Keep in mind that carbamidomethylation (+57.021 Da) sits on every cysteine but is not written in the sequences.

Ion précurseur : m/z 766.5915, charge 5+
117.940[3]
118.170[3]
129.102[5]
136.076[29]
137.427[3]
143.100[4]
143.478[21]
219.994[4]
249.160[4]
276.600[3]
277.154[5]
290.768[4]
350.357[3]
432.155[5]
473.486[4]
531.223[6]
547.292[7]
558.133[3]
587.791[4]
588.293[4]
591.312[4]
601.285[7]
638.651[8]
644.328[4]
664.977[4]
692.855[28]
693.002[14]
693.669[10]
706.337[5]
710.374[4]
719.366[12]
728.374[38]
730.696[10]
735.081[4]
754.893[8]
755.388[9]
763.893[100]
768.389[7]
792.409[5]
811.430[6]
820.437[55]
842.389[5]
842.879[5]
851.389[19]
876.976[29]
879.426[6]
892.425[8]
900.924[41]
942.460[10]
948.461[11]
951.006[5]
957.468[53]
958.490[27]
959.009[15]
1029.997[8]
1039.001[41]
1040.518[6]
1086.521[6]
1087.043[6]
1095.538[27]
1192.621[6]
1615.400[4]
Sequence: [Acetyl]-AM[Oxidation]NGVTEKDRPSVEEVIYLLAATELVHVDSDKNK (35%) / none of these (65%)
Fragment ions:
y1-H2O+: 129.102
imm Y: 136.076
internal IY-CO: 249.160
internal IY: 277.154
b4+: 432.155
b5+: 531.223
y15+++: 547.292
y5+: 591.312
b17+++: 638.651
y12++: 692.855
b18+++: 693.002
y6+: 706.337
y13-H2O++: 719.366
y13++: 728.374
b19+++: 730.696
y14-H2O++: 754.893
y14-NH3++: 755.388
y14++: 763.893
b20+++: 768.389
y15-H2O++: 811.430
y15++: 820.437
b15-H2O++: 842.389
b15-NH3++: 842.879
b15++: 851.389
y16++: 876.976
b16++: 900.924
y8+: 942.460
b17-H2O++: 948.461
b17++: 957.468
b18-H2O++: 1029.997
b18++: 1039.001
b19++: 1095.538

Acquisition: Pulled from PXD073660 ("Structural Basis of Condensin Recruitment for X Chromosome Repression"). Sample species: Caenorhabditis elegans. The sample: treatment: BS3 cross-linking; dose: 0.5 mM BS3; extract: in-gel trypsin digest of cross-linked bands. For digestion, trypsin was used. Spectra were acquired on Orbitrap Ascend.